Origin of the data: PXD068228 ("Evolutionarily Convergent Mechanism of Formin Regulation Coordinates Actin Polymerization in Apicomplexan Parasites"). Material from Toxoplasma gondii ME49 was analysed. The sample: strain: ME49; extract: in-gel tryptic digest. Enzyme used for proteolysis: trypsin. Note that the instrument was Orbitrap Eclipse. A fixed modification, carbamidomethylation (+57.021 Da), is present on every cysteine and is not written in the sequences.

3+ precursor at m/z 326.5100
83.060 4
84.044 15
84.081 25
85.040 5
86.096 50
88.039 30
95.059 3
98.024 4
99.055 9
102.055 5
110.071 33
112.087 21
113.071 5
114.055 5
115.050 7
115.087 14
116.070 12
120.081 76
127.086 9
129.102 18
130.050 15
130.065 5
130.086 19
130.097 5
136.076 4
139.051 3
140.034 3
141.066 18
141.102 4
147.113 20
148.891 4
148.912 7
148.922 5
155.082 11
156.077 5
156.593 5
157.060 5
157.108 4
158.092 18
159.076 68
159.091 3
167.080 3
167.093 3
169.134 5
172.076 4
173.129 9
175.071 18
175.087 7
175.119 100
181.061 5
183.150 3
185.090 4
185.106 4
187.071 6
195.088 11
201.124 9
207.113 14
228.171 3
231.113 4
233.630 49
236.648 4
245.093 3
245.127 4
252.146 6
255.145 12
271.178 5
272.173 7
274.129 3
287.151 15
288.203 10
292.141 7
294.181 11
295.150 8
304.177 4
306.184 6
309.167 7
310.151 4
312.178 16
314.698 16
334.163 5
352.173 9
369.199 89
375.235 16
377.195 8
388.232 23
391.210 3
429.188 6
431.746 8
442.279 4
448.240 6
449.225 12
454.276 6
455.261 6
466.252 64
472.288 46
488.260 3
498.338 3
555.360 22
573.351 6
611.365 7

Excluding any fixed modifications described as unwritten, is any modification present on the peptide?
The answer is no.

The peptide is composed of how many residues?
It has 8 residues.

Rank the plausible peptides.
DSFRPSLR
Est. probability: 0.99
Other possibilities: n/a

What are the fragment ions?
[(86.10, "L/I immonium"), (88.04, "a1"), (112.09, "R-NH3 immonium"), (120.08, "F immonium"), (157.11, "y1-H2O"), (158.09, "y1-NH3"), (175.07, "a2"), (175.12, "y1"), (236.65, "y4++"), (271.18, "y2-NH3"), (288.20, "y2"), (306.18, "y5-NH3++"), (314.70, "y5++"), (375.24, "y3"), (388.23, "y6++"), (391.21, "internal SFR"), (431.75, "y7++"), (454.28, "y4-H2O"), (455.26, "y4-NH3"), (472.29, "y4"), (488.26, "internal SFRP"), (611.37, "y5-NH3")]

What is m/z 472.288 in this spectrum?
m/z 472.288 = y4; the last 4 residues (PSLR), charge 1+.